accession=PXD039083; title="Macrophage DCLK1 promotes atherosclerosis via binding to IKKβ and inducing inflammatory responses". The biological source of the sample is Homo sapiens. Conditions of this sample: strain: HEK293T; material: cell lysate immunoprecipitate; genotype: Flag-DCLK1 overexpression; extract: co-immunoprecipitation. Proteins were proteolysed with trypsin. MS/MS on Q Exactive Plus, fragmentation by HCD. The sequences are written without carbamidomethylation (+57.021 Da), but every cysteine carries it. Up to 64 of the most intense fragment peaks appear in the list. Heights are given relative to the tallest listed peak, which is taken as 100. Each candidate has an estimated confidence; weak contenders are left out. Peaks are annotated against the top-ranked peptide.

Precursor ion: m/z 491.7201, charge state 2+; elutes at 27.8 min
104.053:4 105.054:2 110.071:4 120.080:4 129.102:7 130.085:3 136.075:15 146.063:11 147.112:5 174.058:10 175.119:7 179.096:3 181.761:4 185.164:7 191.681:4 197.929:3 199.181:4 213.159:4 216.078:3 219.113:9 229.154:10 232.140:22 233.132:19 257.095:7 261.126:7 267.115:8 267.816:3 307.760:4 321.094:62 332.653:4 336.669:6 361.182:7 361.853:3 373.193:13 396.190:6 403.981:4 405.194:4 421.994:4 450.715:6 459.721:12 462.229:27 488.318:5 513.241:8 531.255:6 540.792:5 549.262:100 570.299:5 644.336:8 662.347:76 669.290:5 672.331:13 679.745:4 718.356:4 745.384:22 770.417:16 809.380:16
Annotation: 175.119 -> y1, 232.140 -> y2, 361.182 -> y3, 462.229 -> y4, 549.262 -> y5, 662.347 -> y6, 809.380 -> y7, 405.194 -> y7^2, 174.058 -> b1, 321.094 -> b2, 531.255 -> y5-H2O, 644.336 -> y6-H2O, 745.384 -> y7-CH4SO, 373.193 -> y7-CH4SO^2, 396.190 -> y7-H2O^2, 257.095 -> b2-CH4SO, 146.063 -> a1, 459.721 -> parent-CH4SO^2, 233.132 -> internal M(+15.99)L-CO, 261.126 -> internal M(+15.99)L, 104.053 -> M immonium
Putative IDs:
* (+42.01)-MM(+15.99)LSTEGR, almost certain
Elemental formula: C38H67N11O15S2
Theoretical neutral mass: 981.4260 Da
Intensity explained: 69%
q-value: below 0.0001
Order taken from the database: none